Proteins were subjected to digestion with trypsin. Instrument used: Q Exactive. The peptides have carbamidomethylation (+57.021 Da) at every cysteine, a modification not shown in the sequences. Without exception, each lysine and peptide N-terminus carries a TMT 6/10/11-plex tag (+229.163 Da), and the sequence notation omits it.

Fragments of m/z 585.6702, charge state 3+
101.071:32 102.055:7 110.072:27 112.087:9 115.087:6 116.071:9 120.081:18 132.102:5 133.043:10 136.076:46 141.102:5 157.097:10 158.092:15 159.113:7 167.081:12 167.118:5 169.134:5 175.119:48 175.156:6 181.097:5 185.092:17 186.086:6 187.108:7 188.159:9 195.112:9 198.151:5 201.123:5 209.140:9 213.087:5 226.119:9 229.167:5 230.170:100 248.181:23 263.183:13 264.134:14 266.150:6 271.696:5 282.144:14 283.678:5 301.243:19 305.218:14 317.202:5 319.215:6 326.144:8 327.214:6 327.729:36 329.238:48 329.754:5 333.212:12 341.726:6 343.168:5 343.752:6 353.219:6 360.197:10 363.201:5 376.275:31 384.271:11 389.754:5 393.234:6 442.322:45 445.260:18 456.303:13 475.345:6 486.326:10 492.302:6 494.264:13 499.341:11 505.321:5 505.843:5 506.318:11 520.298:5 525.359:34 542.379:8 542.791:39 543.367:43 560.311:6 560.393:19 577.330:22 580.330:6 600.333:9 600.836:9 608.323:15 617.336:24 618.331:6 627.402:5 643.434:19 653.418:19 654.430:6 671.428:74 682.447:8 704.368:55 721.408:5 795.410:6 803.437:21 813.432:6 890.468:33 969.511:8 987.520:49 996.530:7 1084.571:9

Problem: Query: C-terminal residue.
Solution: Arginine [R].

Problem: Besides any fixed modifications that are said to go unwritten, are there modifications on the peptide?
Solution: No reportable modification.

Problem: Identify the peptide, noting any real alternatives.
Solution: VLTQPPSVSGSLGQR (99%)

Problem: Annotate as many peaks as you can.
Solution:
imm. Q	101.07
imm. R-NH3	112.09
internal-PS-CO	157.10
y(1)-NH3+	158.09
internal-SV-CO	159.11
internal-PS-H2O	167.08
internal-PP-CO	167.12
y(1)+	175.12
internal-PS	185.09
internal-GQ	186.09
internal-SV	187.11
internal-PP	195.11
internal-SL	201.12
internal-QP	226.12
intact tag	230.17
internal-PPS-H2O	264.13
internal-PPS	282.14
a(1)+	301.24
b(1)+	329.24
y(3)+	360.20
b(2)+	442.32
y(10)++	494.26
b(3)-H2O+	525.36
y(11)++	542.79
b(3)+	543.37
y(5)+	560.31
y(6)+	617.34
a(4)+	643.43
b(4)-H2O+	653.42
b(4)+	671.43
y(7)+	704.37
y(8)+	803.44
y(9)+	890.47
y(10)-H2O+	969.51
y(10)+	987.52
y(11)+	1084.57

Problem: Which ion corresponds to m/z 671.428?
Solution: Peak m/z 671.428 -> b(4)+: the first 4 residues (VLTQ), charge 1+.